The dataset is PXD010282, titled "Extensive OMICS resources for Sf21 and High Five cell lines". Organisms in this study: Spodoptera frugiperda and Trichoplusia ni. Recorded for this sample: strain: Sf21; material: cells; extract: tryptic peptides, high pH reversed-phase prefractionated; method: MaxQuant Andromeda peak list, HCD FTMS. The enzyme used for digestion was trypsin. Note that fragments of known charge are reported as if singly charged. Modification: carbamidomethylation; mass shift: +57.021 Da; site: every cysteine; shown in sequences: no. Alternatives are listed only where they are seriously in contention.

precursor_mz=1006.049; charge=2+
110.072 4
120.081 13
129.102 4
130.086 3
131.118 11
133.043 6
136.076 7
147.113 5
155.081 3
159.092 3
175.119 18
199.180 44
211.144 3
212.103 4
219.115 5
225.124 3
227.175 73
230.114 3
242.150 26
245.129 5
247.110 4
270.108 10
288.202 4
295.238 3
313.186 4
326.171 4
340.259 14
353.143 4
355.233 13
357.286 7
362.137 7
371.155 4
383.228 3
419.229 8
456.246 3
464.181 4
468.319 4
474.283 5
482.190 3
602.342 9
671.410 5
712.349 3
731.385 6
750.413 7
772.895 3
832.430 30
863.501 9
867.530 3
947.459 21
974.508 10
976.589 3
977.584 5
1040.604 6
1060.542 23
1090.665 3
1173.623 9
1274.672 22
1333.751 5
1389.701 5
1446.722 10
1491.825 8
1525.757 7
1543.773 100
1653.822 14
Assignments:
175.119: y(1) +R
288.202: y(2) +I
474.283: y(3) +W
602.342: y(4) +Q
731.385: y(5) +E
832.430: y(6) +T
947.459: y(7) +D
1060.542: y(8) +L
1173.623: y(9) +L
1274.672: y(10) +T
1389.701: y(11) +D
1446.722: y(12) +G
1543.773: y(13) +P
227.175: b(2) +LL
340.259: b(3) +L
468.319: b(4) +Q
1525.757: y(13)-H2O
1653.822: y(14)-H2O
199.180: a(2)
155.081: int PG
242.150: int LQ
270.108: int PGD
355.233: int LLQ
371.155: int PGDT
159.092: W immonium
Interpretation: LLLQPGDTLLDTEQWIR (0.99)
Modifications: none; Calculated mass: 2010.0786 Da; Bond coverage: 15 of 16; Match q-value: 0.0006; Stretches of unproven order: none